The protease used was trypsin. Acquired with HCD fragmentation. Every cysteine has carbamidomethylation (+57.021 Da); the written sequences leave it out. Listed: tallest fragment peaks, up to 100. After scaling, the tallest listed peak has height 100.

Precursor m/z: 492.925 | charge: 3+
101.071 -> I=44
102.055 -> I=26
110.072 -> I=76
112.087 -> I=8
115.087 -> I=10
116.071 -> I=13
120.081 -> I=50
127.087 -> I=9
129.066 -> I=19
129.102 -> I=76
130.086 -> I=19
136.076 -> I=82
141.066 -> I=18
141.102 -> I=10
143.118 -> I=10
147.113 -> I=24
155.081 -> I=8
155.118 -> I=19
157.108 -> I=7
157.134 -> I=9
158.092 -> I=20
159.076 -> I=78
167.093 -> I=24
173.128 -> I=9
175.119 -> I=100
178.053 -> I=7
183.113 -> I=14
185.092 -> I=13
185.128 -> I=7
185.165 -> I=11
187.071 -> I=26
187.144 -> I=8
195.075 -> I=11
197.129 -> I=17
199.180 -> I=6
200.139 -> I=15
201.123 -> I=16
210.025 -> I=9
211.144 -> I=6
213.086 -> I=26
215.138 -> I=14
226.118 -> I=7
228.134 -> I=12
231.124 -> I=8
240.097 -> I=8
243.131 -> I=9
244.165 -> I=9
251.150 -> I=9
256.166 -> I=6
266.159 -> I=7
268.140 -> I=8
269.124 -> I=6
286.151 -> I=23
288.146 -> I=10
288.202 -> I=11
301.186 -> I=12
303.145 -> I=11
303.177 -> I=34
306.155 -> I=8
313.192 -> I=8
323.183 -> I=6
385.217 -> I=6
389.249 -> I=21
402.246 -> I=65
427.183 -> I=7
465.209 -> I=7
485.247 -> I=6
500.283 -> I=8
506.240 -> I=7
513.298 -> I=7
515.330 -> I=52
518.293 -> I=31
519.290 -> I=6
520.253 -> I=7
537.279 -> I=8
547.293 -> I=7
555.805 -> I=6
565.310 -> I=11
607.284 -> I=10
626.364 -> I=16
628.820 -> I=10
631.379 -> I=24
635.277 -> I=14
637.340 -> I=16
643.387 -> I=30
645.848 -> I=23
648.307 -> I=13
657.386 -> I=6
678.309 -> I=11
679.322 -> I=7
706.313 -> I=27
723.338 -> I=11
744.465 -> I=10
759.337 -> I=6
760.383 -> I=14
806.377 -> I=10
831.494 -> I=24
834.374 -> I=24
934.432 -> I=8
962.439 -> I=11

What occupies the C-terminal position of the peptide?
Arginine, written R.

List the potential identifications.
DAYREAQQLVQR
Assignment confidence: almost certain, 99%

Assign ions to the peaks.
175.119 = y1 +R, 303.177 = y2 +Q, 402.246 = y3 +V, 515.330 = y4 +L, 643.387 = y5 +Q, 645.848 = y10++, 187.071 = b2 +DA, 506.240 = b4 +YR, 635.277 = b5 +E, 706.313 = b6 +A, 834.374 = b7 +Q, 962.439 = b8 +Q, 157.108 = y1-H2O, 158.092 = y1-NH3, 286.151 = y2-NH3, 385.217 = y3-NH3, 626.364 = y5-NH3, 555.805 = y9-NH3++, 637.340 = y10-NH3++, 159.076 = a2, 607.284 = a5, 806.377 = a7, 934.432 = a8, 485.247 = internal REAQ, 520.253 = internal AYRE, 101.071 = immonium Q, 102.055 = immonium E, 112.087 = immonium R-NH3, 136.076 = immonium Y

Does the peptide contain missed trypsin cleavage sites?
1; cleavage was missed after R4.

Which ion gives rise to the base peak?
m/z 175.119 is identified as y1, representing the last residue (R), charge 1+.